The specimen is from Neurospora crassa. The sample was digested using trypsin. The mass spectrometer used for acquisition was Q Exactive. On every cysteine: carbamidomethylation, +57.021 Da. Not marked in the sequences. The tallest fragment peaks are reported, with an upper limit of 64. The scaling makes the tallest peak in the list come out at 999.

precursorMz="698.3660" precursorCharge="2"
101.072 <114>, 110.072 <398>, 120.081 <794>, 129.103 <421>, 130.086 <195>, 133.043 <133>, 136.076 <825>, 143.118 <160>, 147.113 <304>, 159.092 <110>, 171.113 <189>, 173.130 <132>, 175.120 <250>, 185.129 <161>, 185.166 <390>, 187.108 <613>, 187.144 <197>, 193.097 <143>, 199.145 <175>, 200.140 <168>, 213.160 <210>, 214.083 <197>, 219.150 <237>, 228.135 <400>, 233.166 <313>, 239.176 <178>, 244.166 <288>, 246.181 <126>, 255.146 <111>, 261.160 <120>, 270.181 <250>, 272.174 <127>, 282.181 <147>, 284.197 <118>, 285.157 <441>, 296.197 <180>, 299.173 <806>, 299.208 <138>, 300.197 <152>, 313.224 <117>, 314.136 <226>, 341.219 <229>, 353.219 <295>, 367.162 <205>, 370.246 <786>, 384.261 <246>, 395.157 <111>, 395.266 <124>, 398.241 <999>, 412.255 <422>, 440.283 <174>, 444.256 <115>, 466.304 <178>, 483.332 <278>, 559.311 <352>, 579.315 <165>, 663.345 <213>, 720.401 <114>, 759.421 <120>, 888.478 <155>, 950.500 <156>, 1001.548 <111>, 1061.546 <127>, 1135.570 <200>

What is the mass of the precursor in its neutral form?
1394.717 Da. Working: subtract the proton mass 1.00728 from the m/z, then multiply by 2.

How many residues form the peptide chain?
12 amino acid residues.

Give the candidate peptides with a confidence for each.
FLGQTEIYTAPR (high, 99%)

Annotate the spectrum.
| m/z | ion |
|---|---|
| 136.076 | Y immonium |
| 120.081 | F immonium |
| 233.166 | a2 |
| 175.120 | y1 |
| 1135.570 | y10 |
| 950.500 | y8 |
| 1061.546 | y9-17 |
| 272.174 | y2 |
| 261.160 | b2 |
| 444.256 | y4 |
| 101.072 | Q immonium |
| 720.401 | y6 |
| 255.146 | y2-17 |

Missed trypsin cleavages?
None were missed.

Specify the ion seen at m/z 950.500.
m/z 950.500 is assigned as y8, that is, the last 8 residues (TEIYTAPR), charge 1+.

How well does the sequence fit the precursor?
Error -1.4 ppm vs. calculated m/z 698.3670.